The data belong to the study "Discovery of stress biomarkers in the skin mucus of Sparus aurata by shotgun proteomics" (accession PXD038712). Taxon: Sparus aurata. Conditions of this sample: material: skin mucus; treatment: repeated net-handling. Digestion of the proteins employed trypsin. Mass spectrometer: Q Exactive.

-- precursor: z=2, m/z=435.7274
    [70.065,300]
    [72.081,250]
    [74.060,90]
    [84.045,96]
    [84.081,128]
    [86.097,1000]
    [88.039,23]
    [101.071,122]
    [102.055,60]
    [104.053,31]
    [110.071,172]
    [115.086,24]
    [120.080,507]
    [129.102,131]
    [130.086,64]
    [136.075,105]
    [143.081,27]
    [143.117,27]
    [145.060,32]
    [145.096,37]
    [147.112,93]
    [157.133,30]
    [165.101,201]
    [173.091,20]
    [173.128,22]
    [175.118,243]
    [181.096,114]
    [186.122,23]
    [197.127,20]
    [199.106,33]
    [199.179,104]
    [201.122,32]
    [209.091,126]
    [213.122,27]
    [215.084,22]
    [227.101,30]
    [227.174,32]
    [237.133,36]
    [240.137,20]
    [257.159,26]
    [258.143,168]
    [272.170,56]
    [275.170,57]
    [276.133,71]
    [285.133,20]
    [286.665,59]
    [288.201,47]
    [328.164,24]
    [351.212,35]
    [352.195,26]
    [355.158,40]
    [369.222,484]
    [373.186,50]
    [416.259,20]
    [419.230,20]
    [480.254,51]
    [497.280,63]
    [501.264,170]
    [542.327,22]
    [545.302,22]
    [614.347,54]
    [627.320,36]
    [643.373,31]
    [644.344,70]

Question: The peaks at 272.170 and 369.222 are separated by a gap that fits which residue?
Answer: A residue mass of 97.053, that of proline (P), matches the observed gap of 97.052.

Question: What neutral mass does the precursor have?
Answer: 869.440 Da [(m/z − 1.00728) × 2].

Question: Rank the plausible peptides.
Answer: EPFQPPR [very strong, 99%]

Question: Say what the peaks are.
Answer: immonium P = 70.07 | immonium E-H2O = 84.05 | immonium Q = 101.07 | a1 = 102.06 | immonium F = 120.08 | y1 = 175.12 | a2 = 199.11 | b2-H2O = 209.09 | b2 = 227.10 | y2 = 272.17 | y3-H2O = 351.21 | y3-NH3 = 352.20 | y3 = 369.22 | PFQ internal = 373.19 | y4-NH3 = 480.25 | y4 = 497.28 | y5-NH3 = 627.32 | y5 = 644.34